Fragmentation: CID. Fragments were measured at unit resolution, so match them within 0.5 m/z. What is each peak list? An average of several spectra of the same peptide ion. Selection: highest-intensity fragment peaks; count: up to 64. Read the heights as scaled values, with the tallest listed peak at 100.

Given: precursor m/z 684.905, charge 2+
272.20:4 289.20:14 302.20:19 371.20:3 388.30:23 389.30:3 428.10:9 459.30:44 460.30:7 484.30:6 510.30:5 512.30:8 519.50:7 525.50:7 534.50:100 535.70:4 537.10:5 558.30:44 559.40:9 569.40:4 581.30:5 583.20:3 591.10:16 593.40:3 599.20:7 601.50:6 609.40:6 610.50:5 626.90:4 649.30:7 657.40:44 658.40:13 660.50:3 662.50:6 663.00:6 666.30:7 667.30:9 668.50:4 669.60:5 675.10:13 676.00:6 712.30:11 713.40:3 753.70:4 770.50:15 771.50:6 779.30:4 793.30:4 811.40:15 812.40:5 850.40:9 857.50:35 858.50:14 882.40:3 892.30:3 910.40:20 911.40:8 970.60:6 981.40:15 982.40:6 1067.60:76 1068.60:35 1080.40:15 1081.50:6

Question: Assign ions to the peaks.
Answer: y2 289.20; y3 388.30; y4 459.30; y5 558.30; y6 657.40; y7 770.50; y8 857.50; y9 970.60; y10 1067.60; y10²⁺ 534.50; y11²⁺ 591.10; b3 302.20; b5 512.30; b6 599.20; b7 712.30; b8 811.40; b9 910.40; b10 981.40; b11 1080.40; y2-NH3 272.20; b6-H2O 581.30; b8-H2O 793.30; a5 484.30; y3 isotope 389.30; y4 isotope 460.30; y5 isotope 559.40; y6 isotope 658.40; b7 isotope 713.40; y7 isotope 771.50; b8 isotope 812.40; y8 isotope 858.50; b9 isotope 911.40; b10 isotope 982.40; y10 isotope 1068.60; b11 isotope 1081.50

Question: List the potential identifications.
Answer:
- MGLPISLVVAVNR [99%]

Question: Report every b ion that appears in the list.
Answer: b3, b5, b6, b7, b8, b9, b10 and b11.